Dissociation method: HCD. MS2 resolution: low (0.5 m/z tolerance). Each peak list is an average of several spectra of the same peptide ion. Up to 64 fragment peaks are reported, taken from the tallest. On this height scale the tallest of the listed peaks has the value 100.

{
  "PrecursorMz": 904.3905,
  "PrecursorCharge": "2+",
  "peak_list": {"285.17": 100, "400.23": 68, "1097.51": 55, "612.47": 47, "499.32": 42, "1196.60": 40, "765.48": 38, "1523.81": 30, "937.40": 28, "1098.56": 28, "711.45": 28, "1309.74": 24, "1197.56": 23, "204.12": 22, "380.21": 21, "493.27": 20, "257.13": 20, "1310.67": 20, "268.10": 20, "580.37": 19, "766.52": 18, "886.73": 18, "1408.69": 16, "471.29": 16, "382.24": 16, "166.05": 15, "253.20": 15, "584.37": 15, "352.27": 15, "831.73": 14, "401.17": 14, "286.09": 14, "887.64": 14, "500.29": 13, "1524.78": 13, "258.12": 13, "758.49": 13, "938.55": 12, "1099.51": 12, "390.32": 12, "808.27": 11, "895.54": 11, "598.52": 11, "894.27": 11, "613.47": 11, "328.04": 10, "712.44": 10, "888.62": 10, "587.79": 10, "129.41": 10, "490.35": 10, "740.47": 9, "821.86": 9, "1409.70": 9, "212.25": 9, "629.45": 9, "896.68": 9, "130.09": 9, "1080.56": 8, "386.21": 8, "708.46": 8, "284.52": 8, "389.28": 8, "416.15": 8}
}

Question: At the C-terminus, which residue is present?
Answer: That is lysine (K).

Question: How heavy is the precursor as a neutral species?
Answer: The m/z less the proton mass (1.00728), all multiplied by 2, is 1806.766 Da.

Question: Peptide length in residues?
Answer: Residue count: 17.

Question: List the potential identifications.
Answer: FHDVLVC(+57.02)GDGGASC(+57.02)EGK
Confidence: 99%

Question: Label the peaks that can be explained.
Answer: 285.17 [b(2)], 400.23 [b(3)], 1097.51 [y(11)], 612.47 [b(5)], 499.32 [b(4)], 1196.60 [y(12)], 765.48 [y(8)], 1523.81 [y(15)], 937.40 [y(10)], 1098.56 [y(11) M+1], 711.45 [b(6)], 1309.74 [y(13)], 1197.56 [y(12) M+1], 204.12 [y(2)], 493.27 [y(4)], 257.13 [a(2)], 1310.67 [y(13) M+1], 580.37 [y(5)], 766.52 [y(8) M+1], 1408.69 [y(14)], 471.29 [a(4)], 382.24 [b(3)-H2O], 584.37 [a(5)], 401.17 [b(3) M+1], 500.29 [b(4) M+1], 1524.78 [y(15) M+1], 938.55 [y(10) M+1], 895.54 [precursor-H2O^2+], 613.47 [b(5) M+1], 712.44 [b(6) M+1], 1409.70 [y(14) M+1], 130.09 [y(1)-NH3], 708.46 [y(7)]

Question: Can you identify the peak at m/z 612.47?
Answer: The ion at m/z 612.47 is b(5), corresponding to the first 5 residues (FHDVL), charge 1+.

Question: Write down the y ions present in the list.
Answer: y2, y4, y5, y7, y8, y10, y11, y12, y13, y14 and y15.

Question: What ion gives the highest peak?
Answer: Peak at m/z 285.17, assigned b(2): the first 2 residues (FH), charge 1+.